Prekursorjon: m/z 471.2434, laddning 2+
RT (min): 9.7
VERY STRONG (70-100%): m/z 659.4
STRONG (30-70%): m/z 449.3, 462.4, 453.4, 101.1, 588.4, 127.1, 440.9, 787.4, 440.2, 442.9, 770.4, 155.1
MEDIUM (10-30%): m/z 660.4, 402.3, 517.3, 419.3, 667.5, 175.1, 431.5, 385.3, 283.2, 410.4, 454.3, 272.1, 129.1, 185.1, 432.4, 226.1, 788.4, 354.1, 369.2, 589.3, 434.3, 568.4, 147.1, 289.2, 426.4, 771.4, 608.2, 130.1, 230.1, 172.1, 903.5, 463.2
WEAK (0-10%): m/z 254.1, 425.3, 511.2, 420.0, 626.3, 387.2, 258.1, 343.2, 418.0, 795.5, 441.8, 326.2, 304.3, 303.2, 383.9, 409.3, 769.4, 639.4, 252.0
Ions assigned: 175.1 y1 +R | 303.2 y2 +Q | 402.3 y3 +V | 517.3 y4 +N[Deamidated] | 588.4 y5 +A | 659.4 y6 +A | 787.4 y7 +Q | 442.9 y8 2+ +P | 155.1 b2 +GP | 283.2 b3 +Q | 354.1 b4 +A | 425.3 b5 +A | 639.4 b7 +N[Deamidated]V | 385.3 y3-NH3 | 769.4 y7-H2O | 770.4 y7-NH3 | 127.1 a2 | 326.2 a4 | 462.4 precursor-H2O 2+ | 589.3 y5 isotope | 660.4 y6 isotope | 771.4 y7-NH3 isotope | 788.4 y7 isotope
Ranked matches:
1. GPQAAN[Deamidated]VQR (95%)
Mods: deamidation on N6 | Calculated mass: 940.4726 Da | Precursor error: -0.4 ppm | Cleavages seen: 8 of 8 | Source protein: Cold-shock DNA-binding domain protein (Ccel_2901, B8I895) | Taxon: Ruminiclostridium cellulolyticum | Precursor neutral mass: 940.472 Da

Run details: Conditions of this sample: organism: Ruminiclostridium cellulolyticum + Desulfovibrio vulgaris + Methanospirillum hungatei + Methanosaeta concilii; strain: H10 + Hildenborough + JF-1 + GP6; material: cells (quad-culture cell pellet); medium: modified VM medium with 10 g/L cellulose. Peptides were produced with trypsin as the protease. MS2 spectra: HCD, acquired on LTQ Orbitrap Elite. Fragments were measured at unit resolution, so match them within 0.5 m/z.